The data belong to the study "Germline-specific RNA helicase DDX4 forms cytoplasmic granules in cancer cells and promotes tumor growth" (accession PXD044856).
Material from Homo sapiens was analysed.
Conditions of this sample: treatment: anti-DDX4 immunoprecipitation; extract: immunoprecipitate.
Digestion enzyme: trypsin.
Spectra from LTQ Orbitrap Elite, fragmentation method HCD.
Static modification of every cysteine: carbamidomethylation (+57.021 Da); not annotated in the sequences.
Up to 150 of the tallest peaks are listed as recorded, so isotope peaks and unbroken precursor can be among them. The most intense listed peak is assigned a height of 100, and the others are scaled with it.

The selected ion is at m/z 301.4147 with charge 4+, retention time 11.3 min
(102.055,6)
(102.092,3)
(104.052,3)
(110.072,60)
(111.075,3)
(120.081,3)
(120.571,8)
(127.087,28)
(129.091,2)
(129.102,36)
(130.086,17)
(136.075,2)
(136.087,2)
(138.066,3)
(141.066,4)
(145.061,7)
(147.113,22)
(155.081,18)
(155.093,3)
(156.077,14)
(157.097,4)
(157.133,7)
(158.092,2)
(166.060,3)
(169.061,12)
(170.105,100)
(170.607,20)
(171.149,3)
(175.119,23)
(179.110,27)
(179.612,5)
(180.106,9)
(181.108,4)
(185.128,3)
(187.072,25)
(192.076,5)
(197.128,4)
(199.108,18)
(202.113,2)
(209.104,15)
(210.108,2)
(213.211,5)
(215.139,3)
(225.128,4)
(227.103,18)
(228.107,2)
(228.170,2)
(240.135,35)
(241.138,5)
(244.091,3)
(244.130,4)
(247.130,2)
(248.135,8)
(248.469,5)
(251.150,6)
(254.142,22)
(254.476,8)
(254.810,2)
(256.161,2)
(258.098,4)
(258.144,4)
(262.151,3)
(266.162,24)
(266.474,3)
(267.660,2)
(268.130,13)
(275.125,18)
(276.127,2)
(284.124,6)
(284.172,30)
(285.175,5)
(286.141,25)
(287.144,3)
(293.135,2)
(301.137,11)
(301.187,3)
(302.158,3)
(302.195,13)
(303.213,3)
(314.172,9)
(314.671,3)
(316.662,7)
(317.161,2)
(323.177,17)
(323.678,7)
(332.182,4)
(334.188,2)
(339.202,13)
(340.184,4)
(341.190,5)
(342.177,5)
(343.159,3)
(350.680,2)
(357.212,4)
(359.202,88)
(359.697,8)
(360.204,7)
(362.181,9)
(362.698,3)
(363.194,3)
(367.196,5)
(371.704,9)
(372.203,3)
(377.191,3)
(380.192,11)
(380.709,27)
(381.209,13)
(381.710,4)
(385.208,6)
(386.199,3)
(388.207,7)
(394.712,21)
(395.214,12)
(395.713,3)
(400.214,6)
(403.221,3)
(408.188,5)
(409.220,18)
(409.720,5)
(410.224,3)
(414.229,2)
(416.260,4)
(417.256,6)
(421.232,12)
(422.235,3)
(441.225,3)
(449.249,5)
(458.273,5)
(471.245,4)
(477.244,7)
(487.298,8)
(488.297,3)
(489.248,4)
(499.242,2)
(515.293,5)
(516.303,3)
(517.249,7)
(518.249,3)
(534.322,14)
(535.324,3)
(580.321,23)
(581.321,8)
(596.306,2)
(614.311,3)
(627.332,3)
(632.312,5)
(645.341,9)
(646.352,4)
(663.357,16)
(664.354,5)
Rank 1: EGVVGPELHHK as its M+1 isotope
ID confidence: good
Competing matches: KLDAEDVIGSR - speculative
Another sequence also explains some of the peaks.
Formula: C53H84N16O16; Share of listed intensity explained: 40%; Backbone bonds with an ion: 9 of 10; Observed mass: 1201.630 Da (M+1 peak); Order not shown by the fragments: E1-G2
Explained peaks for the first candidate:
102.055 → a1
110.072 → imm(H)
111.075 → imm(H) M+1
129.102 → y1-H2O
130.086 → y1-NH3
147.113 → y1
169.061 → b2-H2O
187.072 → b2
254.142 → y6+++
254.476 → y6+++ M+1
254.810 → y6+++ M+2
258.144 → a3
266.162 → y2-H2O
267.660 → y4++
268.130 → b3-H2O
284.124 → internal-GPE
284.172 → y2
285.175 → y2 M+1
286.141 → b3
287.144 → b3 M+1
323.177 → y5-H2O++
323.678 → y5-H2O++ M+1
332.182 → y5++
340.184 → internal-PEL
357.212 → a4
362.181 → internal-ELH-H2O
367.196 → b4-H2O
371.704 → y6-H2O++
372.203 → y6-H2O++ M+1
380.192 → internal-ELH
380.709 → y6++
381.209 → y6++ M+1
381.710 → y6++ M+2
385.208 → b4
388.207 → internal-LHH
400.214 → y7-H2O++
403.221 → y3-H2O
409.220 → y7++
409.720 → y7++ M+1
410.224 → y7++ M+2
421.232 → y3
422.235 → y3 M+1
477.244 → internal-PELH
516.303 → y4-H2O
517.249 → internal-ELHH
518.249 → internal-ELHH M+1
645.341 → y5-H2O
663.357 → y5
664.354 → y5 M+1